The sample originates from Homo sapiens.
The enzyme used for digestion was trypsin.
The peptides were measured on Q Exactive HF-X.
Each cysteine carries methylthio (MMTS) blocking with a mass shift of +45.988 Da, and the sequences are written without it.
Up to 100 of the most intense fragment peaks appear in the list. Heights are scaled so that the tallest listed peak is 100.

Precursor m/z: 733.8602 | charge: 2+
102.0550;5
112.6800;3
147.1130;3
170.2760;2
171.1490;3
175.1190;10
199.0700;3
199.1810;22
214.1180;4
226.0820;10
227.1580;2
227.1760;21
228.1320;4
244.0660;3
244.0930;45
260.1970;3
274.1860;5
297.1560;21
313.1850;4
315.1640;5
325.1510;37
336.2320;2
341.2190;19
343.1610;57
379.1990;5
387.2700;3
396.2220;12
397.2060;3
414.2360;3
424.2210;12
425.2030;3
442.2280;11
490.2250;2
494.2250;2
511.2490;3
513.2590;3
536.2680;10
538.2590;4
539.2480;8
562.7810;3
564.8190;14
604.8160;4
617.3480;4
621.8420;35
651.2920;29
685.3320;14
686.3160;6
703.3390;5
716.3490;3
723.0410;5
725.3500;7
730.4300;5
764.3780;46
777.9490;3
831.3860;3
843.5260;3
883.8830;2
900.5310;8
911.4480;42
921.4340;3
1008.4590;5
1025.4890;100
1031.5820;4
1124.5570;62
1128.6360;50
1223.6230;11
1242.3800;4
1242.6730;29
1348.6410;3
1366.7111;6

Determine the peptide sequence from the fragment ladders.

Precursor neutral mass is 1465.706 Da (m/z 733.8602, charge state 2+).

y series from the C-terminal end, starting value H2O + H+ (19.018):
y1 175.1190: +156.1012 = R
y2 274.1860: +99.0670 = V
y3 387.2700: +113.0840 = L/I
y4 536.2680: +148.9980 = C(+45.99)
y5 651.2920: +115.0240 = D
y6 764.3780: +113.0860 = L/I
y7 911.4480: +147.0700 = F
y8 1025.4890: +114.0410 = N
y9 1124.5570: +99.0680 = V
y10 1223.6230: +99.0660 = V
Delta mass, final y ion to intact peptide (MH+): 243.09 = tentatively D + Q, or E + N, or G + W, order unknown

Reading from the N-terminal end, the b series starts at a proton (1.007):
b2 244.0930: +243.0857 = tentatively D + Q, or E + N, or G + W, order unknown
b3 343.1610: +99.0680 = V
b4 442.2280: +99.0670 = V
b6 703.3390: +261.1110 = tentatively F + N, order unknown

The steps fix {243.0857}VVNFLDCLVR, where a mass stands for residues that they leave open. I and L are not distinguished.

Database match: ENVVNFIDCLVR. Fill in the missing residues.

243.0857: EN, 243.086 by calculation
Calculated mass 1465.706 Da; observed 1465.706 Da.

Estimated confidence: secure, 99%
Peak annotations: 102.0550 -> a1, 175.1190 -> y1, 214.1180 -> int(NV), 226.0820 -> b2-H2O, 244.0930 -> b2, 274.1860 -> y2, 313.1850 -> int(NVV), 315.1640 -> a3, 325.1510 -> b3-H2O, 343.1610 -> b3, 387.2700 -> y3, 414.2360 -> a4, 424.2210 -> b4-H2O, 425.2030 -> b4-NH3, 442.2280 -> b4, 490.2250 -> int(NFID), 536.2680 -> y4, 538.2590 -> b5-H2O, 539.2480 -> b5-NH3, 562.7810 -> y9^2+, 651.2920 -> y5, 685.3320 -> b6-H2O, 686.3160 -> b6-NH3, 703.3390 -> b6, 725.3500 -> p-NH3^2+, 764.3780 -> y6, 911.4480 -> y7, 1008.4590 -> y8-NH3, 1025.4890 -> y8, 1124.5570 -> y9, 1223.6230 -> y10